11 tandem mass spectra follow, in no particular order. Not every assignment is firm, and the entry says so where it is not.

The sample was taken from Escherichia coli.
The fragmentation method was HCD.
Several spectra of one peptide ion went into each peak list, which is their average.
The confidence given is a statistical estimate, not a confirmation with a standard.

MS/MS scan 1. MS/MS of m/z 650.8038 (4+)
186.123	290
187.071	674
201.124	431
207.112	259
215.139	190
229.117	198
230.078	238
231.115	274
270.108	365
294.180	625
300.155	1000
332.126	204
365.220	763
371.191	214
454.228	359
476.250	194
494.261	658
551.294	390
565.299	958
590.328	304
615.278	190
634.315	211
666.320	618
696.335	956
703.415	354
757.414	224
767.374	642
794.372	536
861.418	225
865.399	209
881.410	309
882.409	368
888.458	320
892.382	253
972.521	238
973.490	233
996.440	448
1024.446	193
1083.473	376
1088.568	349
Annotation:
294.180	y2
365.220	y3
494.261	y4
565.299	y5
696.335	y6
767.374	y7
882.409	y8
996.440	y9
1083.473	y10
187.071	b2
300.155	b3
371.191	b4
476.250	y4-H2O
454.228	b5-H2O
794.372	b15-NH3++
201.124	int. TV
230.078	int. NN[Deamidated]
332.126	int. MAE
Candidates, best first: {"DAIATVNKQEDANFSNN[Deamidated]AMAEAFK": "low", "DAIATVNKQEDANFSN[Deamidated]NAMAEAFK": "low"}

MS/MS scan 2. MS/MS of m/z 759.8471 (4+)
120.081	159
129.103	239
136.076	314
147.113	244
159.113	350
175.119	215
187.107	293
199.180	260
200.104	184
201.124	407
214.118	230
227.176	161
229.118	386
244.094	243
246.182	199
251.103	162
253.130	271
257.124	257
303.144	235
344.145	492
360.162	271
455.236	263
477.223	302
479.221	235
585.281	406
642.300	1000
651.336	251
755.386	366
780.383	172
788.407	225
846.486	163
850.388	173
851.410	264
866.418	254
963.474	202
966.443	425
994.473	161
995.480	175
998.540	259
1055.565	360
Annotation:
147.113	y1
246.182	y2
651.336	y5
780.383	y6
851.410	y7
966.443	y8
200.104	b2
129.103	y1-H2O
244.094	int. GAD
120.081	F immonium
Candidates, best first: {"AQQQTAGADASANNAKDDDVVDAEFEEVK": "high"}
Calculated mass: 3035.3592 Da

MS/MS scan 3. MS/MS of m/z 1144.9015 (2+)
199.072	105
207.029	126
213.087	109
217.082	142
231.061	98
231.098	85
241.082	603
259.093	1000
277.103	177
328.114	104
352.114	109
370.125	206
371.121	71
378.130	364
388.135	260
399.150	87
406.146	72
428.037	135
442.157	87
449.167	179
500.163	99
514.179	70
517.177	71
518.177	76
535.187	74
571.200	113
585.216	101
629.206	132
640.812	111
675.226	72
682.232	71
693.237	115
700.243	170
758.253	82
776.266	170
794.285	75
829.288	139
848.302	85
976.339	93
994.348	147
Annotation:
277.103	y2
406.146	y3
535.187	y4
994.348	y9
231.061	b2
378.130	b3
449.167	b4
693.237	b6
794.285	b7
259.093	y2-H2O
388.135	y3-H2O
517.177	y4-H2O
976.339	y9-H2O
675.226	b6-H2O
848.302	b8-NH3
199.072	int. SE-H2O
213.087	int. ET-H2O
217.082	int. SE
231.098	int. ET
Candidates, best first: {"DDFAN[Deamidated]ETADDAEAGDSEEEEE": "high"}
Calculated mass: 2287.7884 Da

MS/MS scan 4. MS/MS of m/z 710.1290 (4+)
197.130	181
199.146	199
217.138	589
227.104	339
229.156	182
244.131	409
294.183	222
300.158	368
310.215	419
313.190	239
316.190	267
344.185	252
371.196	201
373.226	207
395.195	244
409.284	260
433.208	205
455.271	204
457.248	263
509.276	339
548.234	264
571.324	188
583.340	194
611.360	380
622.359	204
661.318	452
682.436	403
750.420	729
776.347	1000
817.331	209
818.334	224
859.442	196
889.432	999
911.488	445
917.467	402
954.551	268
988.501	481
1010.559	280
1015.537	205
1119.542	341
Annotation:
294.183	y2
457.248	y3
859.442	y7
1015.537	y9
954.551	y18++
300.158	b3
371.196	b4
Candidates, best first: {"DALAEMADITAAGRIPLLVGGTMLYFK": "high"}
Calculated mass: 2836.4867 Da

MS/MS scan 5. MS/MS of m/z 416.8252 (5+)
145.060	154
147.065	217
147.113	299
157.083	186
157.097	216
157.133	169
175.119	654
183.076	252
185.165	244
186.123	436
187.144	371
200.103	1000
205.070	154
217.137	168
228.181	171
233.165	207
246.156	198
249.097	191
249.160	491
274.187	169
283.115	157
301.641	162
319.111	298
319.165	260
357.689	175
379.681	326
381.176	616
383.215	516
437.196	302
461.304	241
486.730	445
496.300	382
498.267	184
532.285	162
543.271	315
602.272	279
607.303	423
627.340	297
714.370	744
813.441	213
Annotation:
175.119	y1
246.156	y2
383.215	y3
496.300	y4
627.340	y5
714.370	y6
357.689	y6++
813.441	y7
607.303	y11++
200.103	b2
498.267	b5
183.076	b2-NH3
186.123	int. GK
Candidates, best first: {"AQVAQIAGKPSSEVSMIHAR": "very high"}
Calculated mass: 2079.0895 Da

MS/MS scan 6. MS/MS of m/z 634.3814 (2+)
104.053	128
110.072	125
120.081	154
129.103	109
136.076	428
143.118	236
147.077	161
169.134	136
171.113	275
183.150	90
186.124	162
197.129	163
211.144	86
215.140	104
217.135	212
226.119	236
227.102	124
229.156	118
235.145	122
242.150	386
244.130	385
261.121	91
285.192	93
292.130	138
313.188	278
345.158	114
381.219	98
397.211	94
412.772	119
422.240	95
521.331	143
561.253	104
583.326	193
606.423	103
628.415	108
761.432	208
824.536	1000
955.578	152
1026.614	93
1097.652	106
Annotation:
628.415	y6
824.536	y8
412.772	y8++
955.578	y9
1026.614	y10
1097.652	y11
171.113	b2
242.150	b3
313.188	b4
143.118	a2
285.192	a4
104.053	M immonium
Candidates, best first: {"AVAAMPVGVALLR": "high"}
Calculated mass: 1266.7482 Da

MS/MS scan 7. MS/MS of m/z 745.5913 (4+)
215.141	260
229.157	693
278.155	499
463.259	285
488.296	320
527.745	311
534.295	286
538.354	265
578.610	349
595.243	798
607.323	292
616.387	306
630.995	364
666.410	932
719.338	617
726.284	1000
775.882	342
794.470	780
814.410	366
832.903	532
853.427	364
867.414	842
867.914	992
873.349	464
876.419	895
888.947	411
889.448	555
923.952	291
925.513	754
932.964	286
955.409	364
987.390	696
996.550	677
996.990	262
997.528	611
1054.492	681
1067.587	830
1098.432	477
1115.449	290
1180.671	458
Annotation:
278.155	y2
595.243	y5
726.284	y6
873.349	y7
987.390	y8
1115.449	y9
719.338	b12++
775.882	b13++
832.903	b14++
876.419	b15++
932.964	b16++
996.990	b17++
1098.432	y9-NH3
867.414	b15-H2O++
867.914	b15-NH3++
923.952	b16-H2O++
Candidates, best first: {"DINGMKHFIDHEINSIQNFMSDDMK": "high"}
Calculated mass: 2978.3361 Da

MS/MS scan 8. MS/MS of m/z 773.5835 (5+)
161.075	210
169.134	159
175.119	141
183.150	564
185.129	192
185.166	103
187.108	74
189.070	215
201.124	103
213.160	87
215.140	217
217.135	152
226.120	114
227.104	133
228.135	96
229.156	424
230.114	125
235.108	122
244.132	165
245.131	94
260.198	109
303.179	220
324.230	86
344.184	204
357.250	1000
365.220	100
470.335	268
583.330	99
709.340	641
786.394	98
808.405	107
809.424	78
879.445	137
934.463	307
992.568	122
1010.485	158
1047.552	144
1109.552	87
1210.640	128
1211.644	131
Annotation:
175.119	y1
303.179	y2
709.340	y6
808.405	y7
879.445	y8
1010.485	y9
1109.552	y10
934.463	b9
1047.552	b10
228.135	int. GAV
230.114	int. TGA
Candidates, best first: {"AVHPLTGEEIPVWAAN[Deamidated]FVLMEYGTGAVMAVPGHDQR": "high"}
Calculated mass: 3862.8811 Da

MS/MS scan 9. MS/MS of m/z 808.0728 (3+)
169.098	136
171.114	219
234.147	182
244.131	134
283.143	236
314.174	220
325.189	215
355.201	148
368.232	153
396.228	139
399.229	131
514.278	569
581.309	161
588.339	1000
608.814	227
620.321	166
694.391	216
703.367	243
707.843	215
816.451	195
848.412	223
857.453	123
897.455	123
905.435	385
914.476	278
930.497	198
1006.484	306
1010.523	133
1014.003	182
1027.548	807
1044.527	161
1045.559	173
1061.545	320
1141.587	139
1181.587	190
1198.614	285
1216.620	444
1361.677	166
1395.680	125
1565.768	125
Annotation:
234.147	y2
588.339	y5
703.367	y6
816.451	y7
930.497	y8
1027.548	y9
514.278	y9++
1141.587	y10
1198.614	y11
1361.677	y12
1565.768	y14
1014.003	y18++
169.098	b2
283.143	b3
396.228	b4
581.309	b6
694.391	b7
857.453	b8
914.476	b9
1061.545	b10
1395.680	b13
1010.523	y9-NH3
1181.587	y11-NH3
897.455	b9-NH3
1044.527	b10-NH3
368.232	a4
171.114	int. LG
325.189	int. PNL
355.201	int. PEK
Candidates, best first: {"APNLGQLYGFYGNPNLDPEKSK": "very high"}
Calculated mass: 2421.1965 Da

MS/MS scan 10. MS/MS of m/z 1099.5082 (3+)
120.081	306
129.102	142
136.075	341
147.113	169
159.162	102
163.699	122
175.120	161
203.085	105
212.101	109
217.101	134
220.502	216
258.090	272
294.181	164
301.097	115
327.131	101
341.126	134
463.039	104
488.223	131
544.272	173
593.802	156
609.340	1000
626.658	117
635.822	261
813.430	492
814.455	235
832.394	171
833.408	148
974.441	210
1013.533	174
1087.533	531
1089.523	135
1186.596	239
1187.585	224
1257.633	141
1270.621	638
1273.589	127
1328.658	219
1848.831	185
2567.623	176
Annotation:
147.113	y1
294.181	y2
609.340	y5
813.430	y7
1013.533	y9
1270.621	y11
635.822	y11++
974.441	b9
1087.533	b10
544.272	b10++
1186.596	b11
593.802	b11++
1257.633	b12
1328.658	b13
129.102	y1-H2O
212.101	int. PGG
258.090	int. PC[Carbamidomethyl]
120.081	F immonium
136.075	Y immonium
1187.585	b11 iso1
Candidates, best first: {"C[Pyro-carbamidomethyl]TKPGGYNLIVAAM[Oxidation]DSADYPC[Carbamidomethyl]TVGFPFAFK": "high"}
Calculated mass: 3295.5028 Da

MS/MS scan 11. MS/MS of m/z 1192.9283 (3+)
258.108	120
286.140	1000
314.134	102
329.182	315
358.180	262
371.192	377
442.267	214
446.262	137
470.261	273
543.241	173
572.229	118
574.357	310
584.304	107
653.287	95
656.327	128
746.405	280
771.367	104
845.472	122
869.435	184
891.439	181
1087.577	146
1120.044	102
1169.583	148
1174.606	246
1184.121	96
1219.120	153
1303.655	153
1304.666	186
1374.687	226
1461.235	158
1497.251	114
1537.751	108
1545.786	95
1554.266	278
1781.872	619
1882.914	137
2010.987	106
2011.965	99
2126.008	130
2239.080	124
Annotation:
446.262	y4
574.357	y5
746.405	y7
845.472	y8
1087.577	y11
1174.606	y12
1303.655	y13
1374.687	y14
1537.751	y15
1781.872	y17
891.439	y17++
1882.914	y18
2010.987	y19
2126.008	y20
2239.080	y21
1120.044	y21++
1169.583	y22++
1219.120	y23++
1461.235	y28++
1554.266	y30++
286.140	b3
470.261	b5
656.327	b7
442.267	a5
258.108	int. QE
371.192	int. AIN[Deamidated]A
1304.666	y13 iso1
2011.965	y19 iso1
Candidates, best first: {"AVDAIN[Deamidated]AGQEAVVVLDQTPFYAESGGQVGDKGELK": "very high"}
Calculated mass: 3575.7631 Da